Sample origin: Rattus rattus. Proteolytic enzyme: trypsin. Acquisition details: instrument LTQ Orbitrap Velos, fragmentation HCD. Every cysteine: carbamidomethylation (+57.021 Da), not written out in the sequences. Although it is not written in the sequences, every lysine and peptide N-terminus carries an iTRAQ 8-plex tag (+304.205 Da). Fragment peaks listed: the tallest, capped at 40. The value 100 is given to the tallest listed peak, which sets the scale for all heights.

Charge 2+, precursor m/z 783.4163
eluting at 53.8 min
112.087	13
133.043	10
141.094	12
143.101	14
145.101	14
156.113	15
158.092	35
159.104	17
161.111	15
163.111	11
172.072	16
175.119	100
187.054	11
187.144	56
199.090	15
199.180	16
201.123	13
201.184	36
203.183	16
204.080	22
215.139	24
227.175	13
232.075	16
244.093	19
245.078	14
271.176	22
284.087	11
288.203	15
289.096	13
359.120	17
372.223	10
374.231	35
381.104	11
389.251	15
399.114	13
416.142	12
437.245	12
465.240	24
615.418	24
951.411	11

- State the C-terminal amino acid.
  Arginine (R).

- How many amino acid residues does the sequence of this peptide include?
  Peptide length = 11 residues.

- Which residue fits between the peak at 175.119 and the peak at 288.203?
  The spacing of 113.084 matches leucine or isoleucine (L/I), whose residue mass is 113.084.

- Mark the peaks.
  {"112.087": "immonium R-NH3", "133.043": "immonium C(cam)", "158.092": "y1-NH3", "175.119": "y1", "271.176": "y2-NH3", "288.203": "y2", "359.120": "int. NED", "372.223": "y3-NH3", "389.251": "y3", "416.142": "int. GNED", "437.245": "a1", "465.240": "b1", "615.418": "y5", "951.411": "b6"}

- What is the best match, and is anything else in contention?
  1. CAGNEDIITLR (99%)

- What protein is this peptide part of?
  Proliferating cell nuclear antigen (Pcna, P04961, Rattus norvegicus), residues 81 to 91.

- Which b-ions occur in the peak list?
  b1 and b6.